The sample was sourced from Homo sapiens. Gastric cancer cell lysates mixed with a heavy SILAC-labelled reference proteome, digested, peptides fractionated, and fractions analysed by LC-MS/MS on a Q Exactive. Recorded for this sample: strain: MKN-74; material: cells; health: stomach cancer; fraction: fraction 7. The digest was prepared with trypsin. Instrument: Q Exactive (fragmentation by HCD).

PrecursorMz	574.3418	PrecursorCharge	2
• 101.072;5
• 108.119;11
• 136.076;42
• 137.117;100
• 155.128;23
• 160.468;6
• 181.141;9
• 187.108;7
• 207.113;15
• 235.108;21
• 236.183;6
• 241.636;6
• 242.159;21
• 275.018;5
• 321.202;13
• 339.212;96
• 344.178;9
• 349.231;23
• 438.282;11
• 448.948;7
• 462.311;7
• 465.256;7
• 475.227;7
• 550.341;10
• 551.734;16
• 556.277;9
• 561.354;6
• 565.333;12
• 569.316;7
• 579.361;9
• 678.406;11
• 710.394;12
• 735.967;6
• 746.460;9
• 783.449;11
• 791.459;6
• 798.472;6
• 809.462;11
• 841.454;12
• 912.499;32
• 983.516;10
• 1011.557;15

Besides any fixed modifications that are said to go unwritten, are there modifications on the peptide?
Yes. Modification list: a heavy SILAC label on K1 and a heavy SILAC label on K10.

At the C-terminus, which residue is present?
That is lysine (K).

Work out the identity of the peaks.
y(1)-H2O 137.117 | y(1) 155.128 | b(2) 236.183 | y(2) 242.159 | y(3)-H2O 321.202 | y(3) 339.212 | internal ETL 344.178 | y(4) 438.282 | b(5)-H2O 561.354 | precursor-H2O(2+) 565.333 | y(5) 569.316 | b(5) 579.361 | b(6) 710.394 | y(7) 783.449 | b(7)-H2O 791.459 | b(7) 809.462 | y(8) 912.499 | y(9) 1011.557

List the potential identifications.
K[Label:13C(6)15N(2)]VETLMVPSK[Label:13C(6)15N(2)]
Confidence: very strong, 99%
Alternatives: n/a